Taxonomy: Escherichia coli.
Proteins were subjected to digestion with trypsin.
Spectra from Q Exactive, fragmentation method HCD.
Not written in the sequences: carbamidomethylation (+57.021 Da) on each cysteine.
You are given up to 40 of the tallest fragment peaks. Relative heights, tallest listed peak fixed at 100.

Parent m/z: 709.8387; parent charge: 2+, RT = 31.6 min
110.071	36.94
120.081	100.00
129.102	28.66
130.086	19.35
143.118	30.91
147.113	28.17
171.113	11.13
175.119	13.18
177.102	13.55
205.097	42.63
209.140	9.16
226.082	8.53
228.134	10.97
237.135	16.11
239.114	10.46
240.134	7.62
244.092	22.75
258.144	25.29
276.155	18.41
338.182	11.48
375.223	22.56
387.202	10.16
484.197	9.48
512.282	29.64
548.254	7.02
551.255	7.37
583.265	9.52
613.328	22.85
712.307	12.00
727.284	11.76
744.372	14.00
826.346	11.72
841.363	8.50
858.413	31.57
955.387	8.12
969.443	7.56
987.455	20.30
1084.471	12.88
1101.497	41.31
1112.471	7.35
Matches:
  FGINENMTHVEK - high
Elemental formula: C61H95N17O20S
Error: -2.2 ppm
Share of listed intensity explained: 86%
Backbone bonds with an ion: 10 of 11
Protein: Universal stress protein E (uspE, P0AAC2)
Residues: 236-247
Precursor neutral mass: 1417.663 Da
Assigned peaks:
* 110.071 = immonium H
* 120.081 = immonium F
* 129.102 = y_1-H2O
* 130.086 = y_1-NH3
* 143.118 = internal GI-CO
* 147.113 = y_1
* 171.113 = internal GI
* 177.102 = a_2
* 205.097 = b_2
* 209.140 = internal HV-CO
* 226.082 = internal NE-H2O
* 228.134 = internal IN
* 237.135 = internal HV
* 239.114 = internal TH
* 244.092 = internal NE
* 258.144 = y_2-H2O
* 276.155 = y_2
* 338.182 = internal THV
* 375.223 = y_3
* 484.197 = internal NMTH
* 512.282 = y_4
* 551.255 = y_9++
* 613.328 = y_5
* 744.372 = y_6
* 858.413 = y_7
* 969.443 = y_8-H2O
* 987.455 = y_8
* 1084.471 = y_9-NH3
* 1101.497 = y_9